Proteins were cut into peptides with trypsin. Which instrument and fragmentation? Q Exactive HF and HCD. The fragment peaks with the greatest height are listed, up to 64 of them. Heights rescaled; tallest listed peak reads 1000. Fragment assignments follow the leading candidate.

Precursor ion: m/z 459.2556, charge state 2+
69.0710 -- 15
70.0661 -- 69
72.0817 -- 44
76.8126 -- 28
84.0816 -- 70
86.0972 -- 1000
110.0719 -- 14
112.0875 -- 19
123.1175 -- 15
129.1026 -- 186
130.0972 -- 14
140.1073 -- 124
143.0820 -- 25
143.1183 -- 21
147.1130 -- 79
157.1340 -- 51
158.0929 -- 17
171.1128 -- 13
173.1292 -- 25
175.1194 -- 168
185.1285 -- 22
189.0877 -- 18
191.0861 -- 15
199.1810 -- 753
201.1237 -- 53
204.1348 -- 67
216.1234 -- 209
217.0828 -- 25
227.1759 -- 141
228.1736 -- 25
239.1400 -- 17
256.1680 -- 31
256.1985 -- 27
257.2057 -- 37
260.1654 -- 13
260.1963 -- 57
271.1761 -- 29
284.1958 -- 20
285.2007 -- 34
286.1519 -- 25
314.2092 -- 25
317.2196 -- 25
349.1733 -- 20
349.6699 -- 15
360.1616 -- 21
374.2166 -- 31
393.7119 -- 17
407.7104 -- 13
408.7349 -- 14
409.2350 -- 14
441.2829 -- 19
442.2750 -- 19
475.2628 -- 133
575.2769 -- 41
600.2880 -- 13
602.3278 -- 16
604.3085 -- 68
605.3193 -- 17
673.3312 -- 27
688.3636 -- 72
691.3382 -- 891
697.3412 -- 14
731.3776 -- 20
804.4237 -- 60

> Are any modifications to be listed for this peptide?
None to report.

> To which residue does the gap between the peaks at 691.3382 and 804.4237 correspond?
That is a gap of 113.0855, so it matches leucine or isoleucine (L/I) (residue mass 113.0841).

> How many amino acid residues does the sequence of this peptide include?
8 residues.

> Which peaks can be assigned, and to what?
y1 +R 175.1194
y3 +AQ 374.2166
y4 +T 475.2628
y5 +E 604.3085
y6 +S 691.3382
y7 +I 804.4237
b2 +LI 227.1759
b3 +S 314.2092
y1-17 158.0929
y2-17 286.1519
y6-18 673.3312
y7-18^2 393.7119
a2 199.1810
int. IS-28 173.1292
int. SE-28 189.0877
int. IS 201.1237
int. SE 217.0828
imm(L/I) 86.0972
imm(R-17) 112.0875

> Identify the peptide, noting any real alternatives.
LISETAQR [confident]

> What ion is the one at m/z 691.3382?
m/z 691.3382: y6, the last 6 residues (SETAQR), charge 1+.